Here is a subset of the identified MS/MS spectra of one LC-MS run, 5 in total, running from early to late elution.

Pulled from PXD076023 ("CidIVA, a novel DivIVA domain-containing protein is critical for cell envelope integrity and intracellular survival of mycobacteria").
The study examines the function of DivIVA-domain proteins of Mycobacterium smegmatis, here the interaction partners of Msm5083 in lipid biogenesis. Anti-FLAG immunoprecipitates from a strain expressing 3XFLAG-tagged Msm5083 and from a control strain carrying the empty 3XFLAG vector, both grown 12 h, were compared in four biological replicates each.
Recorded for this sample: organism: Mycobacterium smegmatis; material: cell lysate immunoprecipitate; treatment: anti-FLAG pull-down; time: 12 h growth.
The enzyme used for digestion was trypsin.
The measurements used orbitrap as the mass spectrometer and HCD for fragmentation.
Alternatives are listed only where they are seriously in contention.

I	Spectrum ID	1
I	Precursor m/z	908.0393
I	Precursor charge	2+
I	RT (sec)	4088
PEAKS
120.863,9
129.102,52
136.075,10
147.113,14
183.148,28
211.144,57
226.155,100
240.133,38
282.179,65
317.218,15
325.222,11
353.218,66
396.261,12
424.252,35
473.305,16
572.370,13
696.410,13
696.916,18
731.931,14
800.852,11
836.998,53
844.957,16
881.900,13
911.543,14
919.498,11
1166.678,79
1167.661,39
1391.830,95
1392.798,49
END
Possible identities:
  AAPLAPKPGTPLQ[Deamidated]VGVGLK, strong
Formula: C84H143N21O23
Theoretical neutral mass: 1814.0666 Da
Explained intensity: 84%
Assignments: 147.113 (y1); 317.218 (y3); 473.305 (y5); 572.370 (y6); 911.543 (y9); 1166.678 (y12); 1391.830 (y14); 696.410 (y14++); 731.931 (y15++); 836.998 (y17++); 240.133 (b3); 353.218 (b4); 424.252 (b5); 129.102 (y1-H2O); 325.222 (a4); 396.261 (a5); 183.148 (int(PL-CO)); 211.144 (int(PL)); 226.155 (int(PK)); 282.179 (int(APL)); 696.916 (y14++ M+1)

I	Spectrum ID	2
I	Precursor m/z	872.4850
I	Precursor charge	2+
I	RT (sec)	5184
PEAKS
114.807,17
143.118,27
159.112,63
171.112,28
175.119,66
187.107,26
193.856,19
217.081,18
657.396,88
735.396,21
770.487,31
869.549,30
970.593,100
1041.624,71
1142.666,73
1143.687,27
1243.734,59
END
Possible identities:
  VAGDGTTTATVLAQALVR, strong
Formula: C74H130N22O26
Theoretical neutral mass: 1742.9527 Da
Explained intensity: 75%
Assignments: 175.119 (y1); 657.396 (y6); 770.487 (y7); 869.549 (y8); 970.593 (y9); 1041.624 (y10); 1142.666 (y11); 1243.734 (y12); 171.112 (b2); 143.118 (a2)

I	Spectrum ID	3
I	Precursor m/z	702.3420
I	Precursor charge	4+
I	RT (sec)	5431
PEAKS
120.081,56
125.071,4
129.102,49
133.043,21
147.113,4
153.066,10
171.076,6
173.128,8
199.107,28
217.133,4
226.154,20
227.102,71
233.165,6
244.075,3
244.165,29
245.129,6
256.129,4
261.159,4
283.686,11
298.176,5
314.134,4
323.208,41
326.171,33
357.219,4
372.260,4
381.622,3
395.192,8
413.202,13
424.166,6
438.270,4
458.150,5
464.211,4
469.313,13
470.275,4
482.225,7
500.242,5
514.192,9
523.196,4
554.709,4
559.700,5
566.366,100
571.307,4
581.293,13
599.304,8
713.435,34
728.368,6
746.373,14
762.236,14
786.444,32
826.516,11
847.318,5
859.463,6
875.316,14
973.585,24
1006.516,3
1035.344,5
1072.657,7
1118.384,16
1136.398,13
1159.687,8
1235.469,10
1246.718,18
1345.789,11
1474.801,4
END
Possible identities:
  GPPC[Carbamidomethyl]PPC[Carbamidomethyl]PAPEFEGGPSVFLFPPKPK, strong
Formula: C132H192N30O34S2
Theoretical neutral mass: 2805.3659 Da
Explained intensity: 49%
Assignments: 147.113 (y1); 244.165 (y2); 372.260 (y3); 469.313 (y4); 566.366 (y5); 283.686 (y5++); 713.435 (y6); 357.219 (y6++); 826.516 (y7); 973.585 (y8); 1072.657 (y9); 1159.687 (y10); 129.102 (y1-H2O); 226.154 (y2-H2O); 323.208 (int(PPK)); 395.192 (int(PAPE)); 470.275 (int(FPPK)); 120.081 (immonium F); 133.043 (immonium C(cam))

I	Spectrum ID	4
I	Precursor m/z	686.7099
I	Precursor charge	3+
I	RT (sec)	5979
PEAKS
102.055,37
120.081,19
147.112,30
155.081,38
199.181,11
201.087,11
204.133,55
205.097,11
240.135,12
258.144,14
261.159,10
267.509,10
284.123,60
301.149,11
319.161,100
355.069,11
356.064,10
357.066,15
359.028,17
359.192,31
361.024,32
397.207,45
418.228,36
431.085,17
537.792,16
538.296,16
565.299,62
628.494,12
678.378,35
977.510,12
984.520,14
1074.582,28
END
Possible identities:
  LGSLLAGTAEAPGELIFVN[Deamidated]GK, strong
Formula: C93H152N22O30
Theoretical neutral mass: 2057.1045 Da
Explained intensity: 78%
Assignments: 147.112 (y1); 204.133 (y2); 319.161 (y3); 418.228 (y4); 565.299 (y5); 678.378 (y6); 1074.582 (y10); 537.792 (y10++); 258.144 (b3); 984.520 (b11); 301.149 (y3-H2O); 240.135 (b3-H2O); 155.081 (int(PG)); 201.087 (int(AE)); 261.159 (int(IF)); 284.123 (int(PGE)); 397.207 (int(PGEL)); 102.055 (immonium E); 120.081 (immonium F); 538.296 (y10++ M+1)

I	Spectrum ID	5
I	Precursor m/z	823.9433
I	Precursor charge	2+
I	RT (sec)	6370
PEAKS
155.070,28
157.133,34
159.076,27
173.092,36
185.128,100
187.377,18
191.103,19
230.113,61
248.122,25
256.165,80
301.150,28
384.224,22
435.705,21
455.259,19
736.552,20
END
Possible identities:
  ALAAGASTAMLGSLLAGTA, strong
Formula: C70H123N19O24S
Theoretical neutral mass: 1645.8709 Da
Explained intensity: 84%
Assignments: 191.103 (y2); 248.122 (y3); 185.128 (b2); 256.165 (b3); 384.224 (b5); 455.259 (b6); 173.092 (y2-H2O); 230.113 (y3-H2O); 301.150 (y4-H2O); 157.133 (a2); 159.076 (int(AS))